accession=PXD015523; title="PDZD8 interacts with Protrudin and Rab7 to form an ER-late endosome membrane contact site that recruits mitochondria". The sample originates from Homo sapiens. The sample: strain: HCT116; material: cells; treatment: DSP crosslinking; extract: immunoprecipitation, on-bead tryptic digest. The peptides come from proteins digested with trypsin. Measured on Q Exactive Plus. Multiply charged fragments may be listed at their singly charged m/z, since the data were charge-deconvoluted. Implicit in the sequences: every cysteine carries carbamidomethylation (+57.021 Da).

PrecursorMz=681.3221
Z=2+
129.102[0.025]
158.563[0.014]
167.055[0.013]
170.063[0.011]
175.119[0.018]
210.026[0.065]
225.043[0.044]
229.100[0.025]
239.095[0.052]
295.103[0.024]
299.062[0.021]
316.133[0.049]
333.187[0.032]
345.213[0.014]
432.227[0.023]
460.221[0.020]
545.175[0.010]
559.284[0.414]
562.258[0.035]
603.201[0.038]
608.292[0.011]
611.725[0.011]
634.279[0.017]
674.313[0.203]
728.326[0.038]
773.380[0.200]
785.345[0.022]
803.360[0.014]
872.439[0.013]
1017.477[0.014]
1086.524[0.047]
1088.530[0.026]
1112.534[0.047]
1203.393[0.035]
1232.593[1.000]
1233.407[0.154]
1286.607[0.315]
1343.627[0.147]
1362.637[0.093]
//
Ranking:
#1 MVLSQEEPDSAR (prob. 0.90)
Modifications: none; Formula: C55H92N16O22S; Monoisotopic mass: 1360.6293 Da; Precursor mass error: +0.3 ppm; Intensity explained: 21%; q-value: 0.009; Taxon: Homo sapiens; Neutral mass: 1360.630 Da; Order not shown by the fragments: M1-Q5, E7-D9, S10-A11
Peak annotations: [(175.119, "y1"), (333.187, "y3"), (674.313, "y6"), (803.360, "y7"), (559.284, "b5"), (785.345, "y7-H2O")]